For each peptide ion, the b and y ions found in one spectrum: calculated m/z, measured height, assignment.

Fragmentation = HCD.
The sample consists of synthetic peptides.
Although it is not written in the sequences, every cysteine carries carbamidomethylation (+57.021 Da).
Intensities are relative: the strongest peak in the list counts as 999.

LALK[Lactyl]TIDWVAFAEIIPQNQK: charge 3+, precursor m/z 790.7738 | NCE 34
- 147.1128 <40> [y1]
- 185.1284 <47> [b2]
- 298.2125 <18> [b3]
- 307.6665 <31> [y5(2+)]
- 389.2143 <142> [y3]
- 498.3286 <55> [b4]
- 507.2870 <28> [b8(2+)]
- 517.2729 <24> [y4]
- 556.8212 <77> [b9(2+)]
- 592.3397 <81> [b10(2+)]
- 599.3763 <22> [b5]
- 614.3256 <999> [y5]
- 712.4603 <30> [b6]
- 727.4097 <242> [y6]
- 827.4873 <125> [b7]
- 840.4938 <60> [y7]
- 969.5364 <87> [y8]
- 1013.5666 <80> [b8]
- 1040.5735 <55> [y9]
- 1112.6350 <30> [b9]
- 1183.6721 <62> [b10]
- 1187.6418 <21> [y10]

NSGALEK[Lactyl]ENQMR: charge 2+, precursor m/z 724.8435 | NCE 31
- 175.1190 <584> [y1]
- 202.0822 <690> [b2]
- 259.1037 <834> [b3]
- 306.1594 <232> [y2]
- 330.1408 <500> [b4]
- 434.2180 <86> [y3]
- 439.2134 <111> [y6(2+)]
- 443.2249 <62> [b5]
- 451.2167 <33> [b8(2+)]
- 548.2609 <432> [y4]
- 560.2768 <97> [y8(2+)]
- 572.2675 <6> [b6]
- 595.7953 <29> [y9(2+)]
- 624.3061 <41> [y10(2+)]
- 637.7877 <11> [b11(2+)]
- 667.8221 <15> [y11(2+)]
- 677.3035 <384> [y5]
- 877.4196 <552> [y6]
- 1006.4622 <999> [y7]
- 1119.5463 <925> [y8]
- 1190.5834 <144> [y9]
- 1247.6049 <349> [y10]

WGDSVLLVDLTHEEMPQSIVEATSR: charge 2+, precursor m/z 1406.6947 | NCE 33
- 175.1190 <976> [y1]
- 985.4989 <484> [b9]
- 1087.5742 <999> [y10]
- 1218.6147 <705> [y11]
- 1613.7588 <456> [y14]
- 1714.8065 <702> [y15]
- 1942.9175 <705> [y17]

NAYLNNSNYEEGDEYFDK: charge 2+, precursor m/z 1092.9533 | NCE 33
- 147.1128 <114> [y1]
- 186.0873 <309> [b2]
- 262.1397 <258> [y2]
- 349.1506 <999> [b3]
- 409.2082 <321> [y3]
- 462.2347 <71> [b4]
- 572.2715 <271> [y4]
- 701.3141 <326> [y5]
- 873.3625 <422> [y7]
- 1002.4051 <307> [y8]
- 1131.4476 <289> [y9]
- 1294.5110 <265> [y10]
- 1408.5540 <112> [y11]
- 1495.5859 <165> [y12]
- 1609.6289 <159> [y13]
- 1723.6719 <277> [y14]

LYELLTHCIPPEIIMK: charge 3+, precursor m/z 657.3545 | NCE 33
- 147.1128 <218> [y1]
- 277.1547 <288> [b2]
- 278.1533 <234> [y2]
- 391.2374 <142> [y3]
- 406.1973 <172> [b3]
- 414.2384 <95> [y7(2+)]
- 504.3214 <76> [y4]
- 519.2813 <57> [b4]
- 619.3252 <128> [y10(2+)]
- 669.8491 <27> [y11(2+)]
- 730.4167 <190> [y6]
- 782.9331 <72> [y13(2+)]
- 827.4695 <999> [y7]
- 847.4544 <129> [y14(2+)]
- 928.9861 <104> [y15(2+)]
- 940.5536 <116> [y8]
- 1030.5027 <233> [b8]
- 1100.5842 <155> [y9]
- 1143.5867 <62> [b9]
- 1237.6432 <89> [y10]
- 1338.6908 <46> [y11]
- 1466.7349 <51> [b12]
- 1579.8188 <27> [b13]

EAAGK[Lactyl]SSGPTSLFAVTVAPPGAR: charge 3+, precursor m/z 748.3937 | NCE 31
- 175.1190 <167> [y1]
- 200.6188 <28> [y4(2+)]
- 201.0870 <67> [b2]
- 246.1561 <26> [y2]
- 249.1452 <280> [y5(2+)]
- 272.1241 <189> [b3]
- 284.6637 <12> [y6(2+)]
- 303.1775 <133> [y3]
- 329.1456 <19> [b4]
- 352.1665 <21> [b7(2+)]
- 400.2303 <60> [y4]
- 497.2831 <999> [y5]
- 523.2435 <14> [b11(2+)]
- 529.2617 <263> [b5]
- 543.3087 <8> [y11(2+)]
- 568.3202 <694> [y6]
- 579.7855 <11> [b12(2+)]
- 616.2937 <49> [b6]
- 653.3197 <98> [b13(2+)]
- 667.3886 <442> [y7]
- 688.8383 <9> [b14(2+)]
- 703.3257 <71> [b7]
- 760.3472 <56> [b8]
- 768.4363 <414> [y8]
- 788.8963 <32> [b16(2+)]
- 838.4305 <14> [b17(2+)]
- 857.4000 <12> [b9]
- 867.5047 <115> [y9]
- 922.4755 <9> [b19(2+)]
- 938.5418 <114> [y10]
- 1045.4796 <166> [b11]
- 1085.6102 <47> [y11]
- 1158.5637 <65> [b12]
- 1305.6321 <11> [b13]
- 1376.6692 <23> [b14]
- 1475.7377 <4> [b15]

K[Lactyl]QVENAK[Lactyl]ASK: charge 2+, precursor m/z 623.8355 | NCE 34
- 147.1128 <95> [y1]
- 234.1448 <157> [y2]
- 305.1819 <207> [y3]
- 329.1819 <586> [b2]
- 428.2504 <166> [b3]
- 471.7482 <7> [b7(2+)]
- 505.2980 <178> [y4]
- 557.2930 <27> [b4]
- 576.3351 <93> [y5]
- 671.3359 <11> [b5]
- 690.3781 <213> [y6]
- 742.3730 <63> [b6]
- 819.4207 <501> [y7]
- 918.4891 <999> [y8]
- 942.4891 <10> [b7]
- 1046.5476 <196> [y9]

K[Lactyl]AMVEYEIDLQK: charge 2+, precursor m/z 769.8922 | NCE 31
- 147.1128 <315> [y1]
- 272.1605 <999> [b2]
- 275.1714 <266> [y2]
- 373.2082 <114> [y6(2+)]
- 388.2554 <102> [y3]
- 403.2010 <866> [b3]
- 502.2694 <122> [b4]
- 503.2824 <268> [y4]
- 576.2681 <7> [b9(2+)]
- 616.3665 <172> [y5]
- 634.3156 <85> [y10(2+)]
- 745.4091 <124> [y6]
- 794.3753 <11> [b6]
- 908.4724 <173> [y7]
- 923.4179 <47> [b7]
- 1037.5150 <266> [y8]
- 1136.5834 <125> [y9]
- 1267.6239 <162> [y10]
- 1338.6610 <6> [y11]

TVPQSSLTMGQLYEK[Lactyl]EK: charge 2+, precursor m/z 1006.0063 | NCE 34
- 147.1128 <317> [y1]
- 201.1234 <118> [b2]
- 276.1554 <171> [y2]
- 426.2347 <61> [b4]
- 476.2715 <513> [y3]
- 513.2667 <141> [b5]
- 605.3141 <436> [y4]
- 768.3774 <564> [y5]
- 881.4615 <352> [y6]
- 905.9482 <280> [y15(2+)]
- 1009.5201 <165> [y7]
- 1066.5415 <999> [y8]
- 1197.5820 <505> [y9]
- 1298.6296 <801> [y10]
- 1411.7137 <193> [y11]
- 1498.7457 <243> [y12]
- 1585.7778 <600> [y13]
- 1810.8892 <52> [y15]

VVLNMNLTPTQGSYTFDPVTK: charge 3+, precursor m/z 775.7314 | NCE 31
- 147.1128 <114> [y1]
- 199.1441 <537> [b2]
- 248.1605 <291> [y2]
- 280.1579 <23> [y5(2+)]
- 312.2282 <91> [b3]
- 347.2289 <23> [y3]
- 404.2160 <13> [y7(2+)]
- 426.2711 <131> [b4]
- 444.2816 <999> [y4]
- 485.7477 <18> [y8(2+)]
- 557.3116 <128> [b5]
- 557.7744 <12> [y10(2+)]
- 559.3086 <154> [y5]
- 621.8037 <9> [y11(2+)]
- 671.3545 <104> [b6]
- 706.3770 <231> [y6]
- 720.8539 <114> [y13(2+)]
- 771.3777 <61> [y14(2+)]
- 784.4386 <90> [b7]
- 807.4247 <367> [y7]
- 885.4863 <88> [b8]
- 970.4880 <177> [y8]
- 1057.5200 <72> [y9]
- 1083.5867 <3> [b10]
- 1113.5592 <3> [y20(2+)]
- 1114.5415 <283> [y10]
- 1211.6453 <25> [b11]
- 1242.6001 <52> [y11]
- 1343.6478 <28> [y12]
- 1440.7006 <46> [y13]
- 1541.7482 <3> [y14]
- 1619.8098 <1> [b15]
- 1654.8323 <1> [y15]

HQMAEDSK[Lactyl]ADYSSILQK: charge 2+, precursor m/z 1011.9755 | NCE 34
- 147.1128 <290> [y1]
- 266.1248 <999> [b2]
- 275.1714 <223> [y2]
- 388.2554 <441> [y3]
- 397.1653 <194> [b3]
- 468.2024 <159> [b4]
- 501.3395 <79> [y4]
- 535.7322 <80> [b9(2+)]
- 588.3715 <105> [y5]
- 593.2457 <64> [b10(2+)]
- 597.2449 <185> [b5]
- 675.4036 <175> [y6]
- 712.2719 <321> [b6]
- 718.2933 <90> [b12(2+)]
- 799.3040 <135> [b7]
- 838.4669 <201> [y7]
- 953.4938 <133> [y8]
- 999.4200 <230> [b8]
- 1024.5310 <172> [y9]
- 1070.4572 <288> [b9]
- 1185.4841 <508> [b10]
- 1224.6471 <72> [y10]
- 1311.6791 <102> [y11]
- 1348.5474 <86> [b11]
- 1426.7061 <105> [y12]
- 1435.5795 <81> [b12]
- 1522.6115 <103> [b13]
- 1626.7858 <119> [y14]
- 1748.7795 <103> [b15]
- 1757.8262 <126> [y15]